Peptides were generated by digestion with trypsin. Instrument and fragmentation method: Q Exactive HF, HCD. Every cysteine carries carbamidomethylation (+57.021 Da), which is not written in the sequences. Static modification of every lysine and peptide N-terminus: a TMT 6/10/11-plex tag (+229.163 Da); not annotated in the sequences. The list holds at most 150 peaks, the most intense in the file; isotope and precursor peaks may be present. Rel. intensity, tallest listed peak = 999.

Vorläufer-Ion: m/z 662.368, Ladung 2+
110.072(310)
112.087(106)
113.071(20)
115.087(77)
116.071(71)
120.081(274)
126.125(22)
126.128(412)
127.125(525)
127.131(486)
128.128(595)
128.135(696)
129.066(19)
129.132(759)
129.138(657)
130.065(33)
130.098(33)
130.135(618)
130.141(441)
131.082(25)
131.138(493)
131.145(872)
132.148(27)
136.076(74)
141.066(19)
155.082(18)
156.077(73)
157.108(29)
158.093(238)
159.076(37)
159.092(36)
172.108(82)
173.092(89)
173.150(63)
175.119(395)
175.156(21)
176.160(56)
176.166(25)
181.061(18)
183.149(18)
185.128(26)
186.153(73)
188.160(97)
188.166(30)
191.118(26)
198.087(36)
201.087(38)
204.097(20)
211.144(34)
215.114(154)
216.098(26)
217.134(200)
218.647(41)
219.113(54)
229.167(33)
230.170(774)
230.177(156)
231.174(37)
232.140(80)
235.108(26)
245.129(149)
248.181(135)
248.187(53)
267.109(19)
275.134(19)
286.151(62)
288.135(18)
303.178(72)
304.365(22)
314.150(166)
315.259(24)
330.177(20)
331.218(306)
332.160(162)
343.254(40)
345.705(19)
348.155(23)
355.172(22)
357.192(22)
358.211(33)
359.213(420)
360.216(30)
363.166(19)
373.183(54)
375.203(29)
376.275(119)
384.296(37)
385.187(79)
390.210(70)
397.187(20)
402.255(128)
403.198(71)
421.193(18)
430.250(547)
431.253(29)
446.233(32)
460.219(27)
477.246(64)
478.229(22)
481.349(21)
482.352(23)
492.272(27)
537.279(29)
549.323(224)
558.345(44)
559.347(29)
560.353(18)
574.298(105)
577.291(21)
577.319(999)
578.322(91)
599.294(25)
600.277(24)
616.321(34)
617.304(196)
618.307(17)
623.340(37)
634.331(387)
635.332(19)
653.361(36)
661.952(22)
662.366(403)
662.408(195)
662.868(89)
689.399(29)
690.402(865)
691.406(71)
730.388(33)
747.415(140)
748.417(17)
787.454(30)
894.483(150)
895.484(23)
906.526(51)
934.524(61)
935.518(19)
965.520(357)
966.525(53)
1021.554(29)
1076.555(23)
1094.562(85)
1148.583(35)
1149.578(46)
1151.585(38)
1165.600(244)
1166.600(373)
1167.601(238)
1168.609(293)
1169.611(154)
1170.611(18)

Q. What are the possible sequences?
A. EAFLPFSAGR - 99%

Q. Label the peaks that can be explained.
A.
- imm R-NH3, 112.087
- imm F, 120.081
- reporter ion, 126.125
- reporter ion, 126.128
- reporter ion, 127.125
- reporter ion, 127.131
- reporter ion, 128.128
- reporter ion, 128.135
- internal-AG, 129.066
- reporter ion, 129.132
- reporter ion, 129.138
- reporter ion, 130.135
- reporter ion, 130.141
- internal-SA-CO, 131.082
- reporter ion, 131.138
- reporter ion, 131.145
- reporter ion isotope, 132.148
- internal-SA-H2O, 141.066
- y1-H2O, 157.108
- y1-NH3, 158.093
- internal-SA, 159.076
- y1, 175.119
- internal-LP-CO, 183.149
- internal-AF-CO, 191.118
- internal-SAG-H2O, 198.087
- internal-LP, 211.144
- y2-NH3, 215.114
- internal-SAG, 216.098
- internal-PF-CO, 217.134
- internal-AF, 219.113
- cleaved tag, 230.170
- cleaved tag isotope, 231.174
- y2, 232.140
- internal-FS, 235.108
- internal-PF, 245.129
- y3-NH3, 286.151
- y3, 303.178
- internal-PFS-H2O, 314.150
- a1, 331.218
- internal-PFS, 332.160
- internal-FLP, 358.211
- b1, 359.213
- b1 isotope, 360.216
- internal-FSAG, 363.166
- y4-NH3, 373.183
- y4, 390.210
- a2, 402.255
- internal-PFSA, 403.198
- b2, 430.250
- b2 isotope, 431.253
- internal-PFSAG, 460.219
- y5, 537.279
- a3, 549.323
- b3, 577.319
- b3 isotope, 578.322
- y6-H2O, 616.321
- y6-NH3, 617.304
- y6-NH3 isotope, 618.307
- y6, 634.331
- y6 isotope, 635.332
- precursor-H2O²⁺, 653.361
- precursor²⁺, 662.366
- a4, 662.408
- precursor²⁺ isotope, 662.868
- b4, 690.402
- b4 isotope, 691.406
- y7-NH3, 730.388
- y7, 747.415
- y7 isotope, 748.417
- b5, 787.454
- y8, 894.483
- y8 isotope, 895.484
- a6, 906.526
- b6, 934.524
- y9, 965.520
- y9 isotope, 966.525
- b7, 1021.554

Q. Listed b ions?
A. b1, b2, b3, b4, b5, b6 and b7.

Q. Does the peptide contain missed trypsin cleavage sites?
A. None.

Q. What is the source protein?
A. Cytochrome P450 2W1 (CYP2W1, Q8TAV3), residues 421 to 430 (not unique: other genes encoding it, 2).

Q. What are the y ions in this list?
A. y1, y2, y3, y4, y5, y6, y7, y8 and y9.